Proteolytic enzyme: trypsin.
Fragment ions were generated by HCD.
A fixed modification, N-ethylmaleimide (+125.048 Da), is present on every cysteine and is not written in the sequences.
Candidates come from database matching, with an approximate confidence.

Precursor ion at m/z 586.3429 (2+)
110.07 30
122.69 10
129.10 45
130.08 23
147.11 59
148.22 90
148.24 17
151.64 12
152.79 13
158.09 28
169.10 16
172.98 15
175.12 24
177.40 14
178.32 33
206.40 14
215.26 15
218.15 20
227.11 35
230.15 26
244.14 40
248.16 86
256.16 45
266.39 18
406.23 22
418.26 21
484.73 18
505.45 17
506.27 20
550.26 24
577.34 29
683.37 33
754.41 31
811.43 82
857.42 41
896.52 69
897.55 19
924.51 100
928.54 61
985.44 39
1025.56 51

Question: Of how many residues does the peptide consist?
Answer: Residues: 12.

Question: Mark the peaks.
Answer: 147.11 y1, 248.16 y2, 418.26 y4, 928.54 y10, 244.14 b2, 683.37 b7, 754.41 b8, 811.43 b9, 406.23 b9(2+), 924.51 b10, 1025.56 b11, 129.10 y1-18, 130.08 y1-17, 230.15 y2-18, 227.11 b2-17, 896.52 a10, 577.34 prec-18(2+), 169.10 internal-PA

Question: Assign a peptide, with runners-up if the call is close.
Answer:
* SRPATAVAGLTK (confident, 99%)

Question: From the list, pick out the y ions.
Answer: y1, y2, y4 and y10.

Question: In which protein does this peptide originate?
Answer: Proteophosphoglycan ppg4 (FGENESH: predicted gene_6.270, A0A0K3CFY7, Rhodotorula toruloides), residues 172 to 183 (other genes whose proteins hold it: 1).

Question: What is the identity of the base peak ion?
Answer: The peak at m/z 924.51 is assigned to b10, which represents the first 10 residues (SRPATAVAGL), charge 1+.

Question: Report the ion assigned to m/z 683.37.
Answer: m/z 683.37 is identified as b7, representing the first 7 residues (SRPATAV), charge 1+.